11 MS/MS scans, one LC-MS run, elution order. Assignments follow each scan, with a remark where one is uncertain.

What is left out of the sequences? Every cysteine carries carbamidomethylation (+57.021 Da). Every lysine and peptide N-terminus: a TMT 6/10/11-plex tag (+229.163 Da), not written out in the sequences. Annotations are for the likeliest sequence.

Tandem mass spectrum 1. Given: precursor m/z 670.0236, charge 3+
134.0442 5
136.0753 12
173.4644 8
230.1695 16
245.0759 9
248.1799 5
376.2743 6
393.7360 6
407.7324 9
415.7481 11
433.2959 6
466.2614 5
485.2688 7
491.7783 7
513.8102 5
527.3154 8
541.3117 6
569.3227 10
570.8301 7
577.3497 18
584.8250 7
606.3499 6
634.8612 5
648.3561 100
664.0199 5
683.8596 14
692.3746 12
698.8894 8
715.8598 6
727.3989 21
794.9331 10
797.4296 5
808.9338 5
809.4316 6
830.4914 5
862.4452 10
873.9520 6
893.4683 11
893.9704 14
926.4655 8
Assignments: cleaved tag at 230.17; y1 at 376.27; b5 2+ at 407.73; y2 at 433.30; b7 2+ at 491.78; b8 2+ at 541.31; y4 at 577.35; b9 2+ at 584.83; precursor-CH4SO 3+ at 648.36; y5 at 692.37; b11 2+ at 715.86; b5-NH3 at 797.43; y7-CH4SO at 862.45
Suggested sequence: LGREEPAVSM[Oxidation]DGSGK with an M+1 precursor
Estimated probability: 99%

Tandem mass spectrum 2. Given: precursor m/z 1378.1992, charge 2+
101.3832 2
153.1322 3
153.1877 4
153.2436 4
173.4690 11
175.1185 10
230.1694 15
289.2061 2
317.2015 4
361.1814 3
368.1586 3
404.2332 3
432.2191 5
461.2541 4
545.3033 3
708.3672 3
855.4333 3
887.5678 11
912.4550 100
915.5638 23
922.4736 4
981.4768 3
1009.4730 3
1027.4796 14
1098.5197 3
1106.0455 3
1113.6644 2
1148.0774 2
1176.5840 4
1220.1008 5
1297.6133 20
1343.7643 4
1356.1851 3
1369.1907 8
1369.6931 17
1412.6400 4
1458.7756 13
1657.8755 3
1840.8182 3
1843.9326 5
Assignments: y1 at 175.12; cleaved tag at 230.17; a1 at 289.21; b1 at 317.20; y3 at 361.18; int(GFY) at 368.16; b2 at 404.23; y4 at 432.22; b3 at 461.25; y5 at 545.30; y6 at 708.37; y7 at 855.43; a5 at 887.57; y8 at 912.46; b5 at 915.56; b14 2+ at 922.47; y9-H2O at 1009.47; y9 at 1027.48; y10 at 1098.52; b17 2+ at 1106.05; b7 at 1113.66; y19 2+ at 1148.08; y20 2+ at 1176.58; y21 2+ at 1220.10; y12 at 1297.61; b9 at 1343.76; precursor-H2O 2+ at 1369.19; precursor-NH3 2+ at 1369.69; y13 at 1412.64; b10 at 1458.78; b12 at 1657.88; y17 at 1840.82; b14 at 1843.93
Suggested sequence: SSGPKPTTEDAQAN[Deamidated]GFYIAGER
Estimated probability: 99%

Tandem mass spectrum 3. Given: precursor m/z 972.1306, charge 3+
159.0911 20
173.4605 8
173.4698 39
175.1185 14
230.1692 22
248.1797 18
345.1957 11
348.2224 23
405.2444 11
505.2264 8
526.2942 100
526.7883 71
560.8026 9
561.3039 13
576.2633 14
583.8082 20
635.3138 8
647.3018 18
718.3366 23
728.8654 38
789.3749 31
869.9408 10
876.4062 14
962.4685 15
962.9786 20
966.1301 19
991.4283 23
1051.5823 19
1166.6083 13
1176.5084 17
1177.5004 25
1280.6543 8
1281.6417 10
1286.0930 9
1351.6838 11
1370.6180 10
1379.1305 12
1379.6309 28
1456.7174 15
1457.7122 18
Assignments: Imm-W at 159.09; y1 at 175.12; cleaved tag at 230.17; b1 at 345.20; y3 2+ at 348.22; y4 2+ at 405.24; b2 at 505.23; y7 2+ at 526.29; b3 at 576.26; y8 2+ at 583.81; b4 at 647.30; b5 at 718.34; b6 at 789.37; b7 at 876.41; y15 2+ at 962.47; y15 2+ 13C at 962.98; precursor-NH3 3+ at 966.13; y7 at 1051.58; y8 at 1166.61; b10 at 1176.51; y9 at 1280.65; y10 at 1351.68
Suggested sequence: DCAAAASNGEWSIANN[Deamidated]GANNYKR with an M+1 precursor
Estimated probability: 90%

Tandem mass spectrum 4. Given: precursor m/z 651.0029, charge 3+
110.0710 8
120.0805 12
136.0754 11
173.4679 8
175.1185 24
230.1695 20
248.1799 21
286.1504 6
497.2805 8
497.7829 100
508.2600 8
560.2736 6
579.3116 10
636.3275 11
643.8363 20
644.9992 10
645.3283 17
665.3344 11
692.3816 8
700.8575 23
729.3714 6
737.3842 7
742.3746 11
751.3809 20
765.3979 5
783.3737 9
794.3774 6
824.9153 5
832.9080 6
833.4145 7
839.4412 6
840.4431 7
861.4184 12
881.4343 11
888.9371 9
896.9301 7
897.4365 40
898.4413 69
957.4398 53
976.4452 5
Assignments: Imm-H at 110.07; Imm-F at 120.08; Imm-Y at 136.08; y1 at 175.12; cleaved tag at 230.17; b2 at 508.26; b4 at 692.38; y7 at 881.43; b13 2+ at 888.94
Suggested sequence: YN[Deamidated]AIYTNPNHNPFR
Estimated probability: 30%

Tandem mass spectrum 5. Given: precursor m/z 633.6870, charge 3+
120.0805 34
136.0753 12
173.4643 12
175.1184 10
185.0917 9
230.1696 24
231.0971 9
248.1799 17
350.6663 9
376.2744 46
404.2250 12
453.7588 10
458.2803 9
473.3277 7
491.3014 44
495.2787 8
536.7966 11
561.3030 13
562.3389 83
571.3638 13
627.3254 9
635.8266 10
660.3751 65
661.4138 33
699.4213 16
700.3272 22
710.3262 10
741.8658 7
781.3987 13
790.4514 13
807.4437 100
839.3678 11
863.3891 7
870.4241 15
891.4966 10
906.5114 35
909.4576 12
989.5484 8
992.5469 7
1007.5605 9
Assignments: Imm-F at 120.08; cleaved tag at 230.17; int(TE) at 231.10; y1 at 376.27; y2 at 491.30; b3 at 561.30; y3 at 562.34; b4 at 660.38; y4 at 661.41; y5 at 790.45; b5 at 807.44; y6 at 891.50; b6 at 906.51; b7-H2O at 989.55; y7 at 992.55; b7 at 1007.56
Suggested sequence: TTEVFVTTEVADK with an M+1 precursor
Estimated probability: 99%

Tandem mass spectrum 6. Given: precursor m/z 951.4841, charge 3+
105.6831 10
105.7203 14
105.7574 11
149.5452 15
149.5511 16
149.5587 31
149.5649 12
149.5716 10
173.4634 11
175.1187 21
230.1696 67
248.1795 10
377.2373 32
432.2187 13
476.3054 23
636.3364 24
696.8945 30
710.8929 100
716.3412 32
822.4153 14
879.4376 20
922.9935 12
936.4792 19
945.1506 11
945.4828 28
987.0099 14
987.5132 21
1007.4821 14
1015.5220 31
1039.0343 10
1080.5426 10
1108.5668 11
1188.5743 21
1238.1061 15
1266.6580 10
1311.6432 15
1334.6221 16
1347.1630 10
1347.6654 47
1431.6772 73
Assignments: y1 at 175.12; cleaved tag at 230.17; b1 at 377.24; y3 at 432.22; b2 at 476.31; b3 at 636.34; b8 2+ at 710.89; y12 2+ at 716.34; b4 at 822.42; b5 at 879.44; b12 2+ at 922.99; precursor-H2O 3+ at 945.15; precursor-NH3 3+ at 945.48; y15 2+ at 987.01; y15 2+ 13C at 987.51; y8 at 1007.48; y16 2+ at 1015.52; b14 2+ at 1039.03; y17 2+ at 1108.57; y18 2+ at 1188.57; y19 2+ at 1238.11; y11 at 1334.62; y12 at 1431.68
Suggested sequence: FVCWGPSKPPTEMTLTEQER with an M+1 precursor
Estimated probability: 99%

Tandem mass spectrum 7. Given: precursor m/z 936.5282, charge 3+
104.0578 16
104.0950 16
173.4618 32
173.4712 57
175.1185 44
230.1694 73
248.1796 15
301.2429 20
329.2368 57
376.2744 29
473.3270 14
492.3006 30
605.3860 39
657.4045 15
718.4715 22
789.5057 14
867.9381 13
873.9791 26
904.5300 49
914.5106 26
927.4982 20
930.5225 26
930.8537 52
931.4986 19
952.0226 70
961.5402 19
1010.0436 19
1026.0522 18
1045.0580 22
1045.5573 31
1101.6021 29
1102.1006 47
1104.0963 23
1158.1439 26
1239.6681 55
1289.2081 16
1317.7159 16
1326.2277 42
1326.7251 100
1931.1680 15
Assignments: y1 at 175.12; cleaved tag at 230.17; a1 at 301.24; b1 at 329.24; b2 at 492.30; b3 at 605.39; y6 at 657.40; b4 at 718.47; b5 at 789.51; y14 2+ at 873.98; b6 at 904.53; y15-H2O 2+ at 914.51; precursor-NH3 3+ at 930.52; precursor-NH3 3+ 13C at 930.85; y16 2+ at 952.02; b7 at 961.54; b15 2+ at 1026.05; y18 2+ at 1045.06; y18 2+ 13C at 1045.56; y19 2+ at 1101.60; y19 2+ 13C at 1102.10; b17 2+ at 1104.10; y20 2+ at 1158.14; y21 2+ at 1239.67
Suggested sequence: VYIIADGVSSSNKEEVGIALQR with an M+1 precursor
Estimated probability: 99%

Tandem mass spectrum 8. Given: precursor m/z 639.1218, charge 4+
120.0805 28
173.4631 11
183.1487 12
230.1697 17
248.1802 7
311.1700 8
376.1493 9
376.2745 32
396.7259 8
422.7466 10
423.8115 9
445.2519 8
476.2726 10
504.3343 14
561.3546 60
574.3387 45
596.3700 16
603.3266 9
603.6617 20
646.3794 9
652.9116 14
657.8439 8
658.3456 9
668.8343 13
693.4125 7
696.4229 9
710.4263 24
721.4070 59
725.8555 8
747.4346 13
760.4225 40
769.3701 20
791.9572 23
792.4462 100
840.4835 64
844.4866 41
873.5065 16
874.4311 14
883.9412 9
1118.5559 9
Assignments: cleaved tag at 230.17; int(PYD) at 376.15; y1 at 376.27; y3 2+ at 423.81; b2 at 476.27; y6 2+ at 596.37; b4 at 646.38; y7 2+ at 652.91; b5-CH4SO at 696.42; y8 2+ at 710.43; b5 at 760.42; y9 2+ at 791.96; y10 2+ at 840.48; b6 at 873.51
Suggested sequence: VM[Oxidation]VANLPYDLTEDKLK with an M+1 precursor
Estimated probability: 99%

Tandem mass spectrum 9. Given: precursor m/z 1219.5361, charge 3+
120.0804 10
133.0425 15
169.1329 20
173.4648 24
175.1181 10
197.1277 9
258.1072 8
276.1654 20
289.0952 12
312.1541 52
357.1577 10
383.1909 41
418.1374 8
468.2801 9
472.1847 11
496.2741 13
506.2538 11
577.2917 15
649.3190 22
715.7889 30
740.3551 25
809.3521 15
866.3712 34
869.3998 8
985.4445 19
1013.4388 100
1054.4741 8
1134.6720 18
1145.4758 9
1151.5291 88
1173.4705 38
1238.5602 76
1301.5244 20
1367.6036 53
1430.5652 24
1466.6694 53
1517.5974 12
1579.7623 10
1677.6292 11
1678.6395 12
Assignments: Imm-F at 120.08; Imm-C(cam) at 133.04; int(PV-CO) at 169.13; y1 at 175.12; int(PV) at 197.13; int(QE) at 258.11; y2 at 276.17; int(CQ) at 289.10; int(PVD) at 312.15; int(CPV) at 357.16; int(PVDA) at 383.19; int(CQE) at 418.14; int(CPVD) at 472.18; int(PVDAI) at 496.27; y4 at 506.25; y5 at 577.29; y6 at 740.36; y7 at 869.40; y9 at 1054.47; y10 at 1151.53; y11 at 1238.56; b8-NH3 at 1301.52; y12 at 1367.60; b9-NH3 at 1430.57; y13 at 1466.67; b10-NH3 at 1517.60; y14 at 1579.76; b11-NH3 at 1677.63; b11-NH3 13C at 1678.64
Suggested sequence: CIYCGFCQESCPVDAIVESPNAEYATETR with an M+1 precursor
Estimated probability: 90%

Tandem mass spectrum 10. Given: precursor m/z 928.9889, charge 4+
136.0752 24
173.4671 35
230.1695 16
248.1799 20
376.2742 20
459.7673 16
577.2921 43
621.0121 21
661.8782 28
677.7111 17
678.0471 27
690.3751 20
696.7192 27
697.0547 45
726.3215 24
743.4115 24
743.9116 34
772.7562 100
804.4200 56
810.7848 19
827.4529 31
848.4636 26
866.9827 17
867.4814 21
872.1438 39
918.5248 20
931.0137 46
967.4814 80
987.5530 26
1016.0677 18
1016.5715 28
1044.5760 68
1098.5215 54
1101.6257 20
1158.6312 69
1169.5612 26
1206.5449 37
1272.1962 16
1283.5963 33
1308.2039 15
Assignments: Imm-Y at 136.08; cleaved tag at 230.17; b4 2+ at 459.77; y5 at 577.29; b12 3+ at 621.01; b14 3+ at 677.71; b14 3+ 13C at 678.05; y6 at 690.38; b15 3+ at 696.72; b15 3+ 13C at 697.05; b17 3+ at 772.76; y7 at 804.42; b19 3+ at 848.46; b11 2+ at 866.98; b11 2+ 13C at 867.48; b20 3+ at 872.14; b4 at 918.52; b12 2+ at 931.01; y8 at 967.48; b13 2+ at 987.55; b14 2+ at 1016.07; b14 2+ 13C at 1016.57; b15 2+ at 1044.58; y9 at 1098.52; b17 2+ at 1158.63; y10 at 1169.56; b19 2+ at 1272.20; y11 at 1283.60
Suggested sequence: TDKDGRPVYIEQLGGIDLNAMYNITTAER with an M+1 precursor
Estimated probability: 99%

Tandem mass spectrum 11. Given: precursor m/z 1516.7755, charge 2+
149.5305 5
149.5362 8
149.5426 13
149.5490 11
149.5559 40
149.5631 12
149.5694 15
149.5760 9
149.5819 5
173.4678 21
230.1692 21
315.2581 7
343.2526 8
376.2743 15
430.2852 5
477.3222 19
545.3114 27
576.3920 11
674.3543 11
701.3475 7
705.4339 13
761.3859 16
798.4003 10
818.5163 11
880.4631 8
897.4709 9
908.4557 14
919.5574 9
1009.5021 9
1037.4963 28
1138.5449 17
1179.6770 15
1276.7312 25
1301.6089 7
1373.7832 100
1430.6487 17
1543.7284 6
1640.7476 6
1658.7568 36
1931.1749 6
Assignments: cleaved tag at 230.17; a1 at 315.26; b1 at 343.25; y1 at 376.27; b2 at 430.29; y2 at 477.32; b3 at 545.31; y3 at 576.39; b4 at 674.35; int(PPYTLE) at 701.35; y4 at 705.43; b5 at 761.39; y5 at 818.52; a6 at 880.46; b6 at 908.46; y6 at 919.56; a7 at 1009.50; b7 at 1037.50; b8 at 1138.54; y8 at 1179.68; y9 at 1276.73; b9 at 1301.61; y10 at 1373.78; b10 at 1430.65; b11 at 1543.73; b12-H2O at 1640.75; b12 at 1658.76
Suggested sequence: LSDESFETYELDPPPYTLEVTK with an M+1 precursor
Estimated probability: 99%

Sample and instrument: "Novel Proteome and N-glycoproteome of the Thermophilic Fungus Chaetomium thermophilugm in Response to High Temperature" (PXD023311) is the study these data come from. Derived from Thermochaetoides thermophila. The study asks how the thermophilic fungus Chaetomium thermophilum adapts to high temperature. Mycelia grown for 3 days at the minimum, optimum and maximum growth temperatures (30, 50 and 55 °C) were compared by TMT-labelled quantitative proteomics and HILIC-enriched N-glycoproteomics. The sample: strain: CGMCC 3.17990; material: mycelium; medium: CCM medium; time: 3 days growth; temperature: 30, 50 and 55 °C mixed in one TMT set; fraction: 10. The peptides result from digestion with trypsin. Tandem mass spectra were obtained on Q Exactive Plus by means of HCD fragmentation.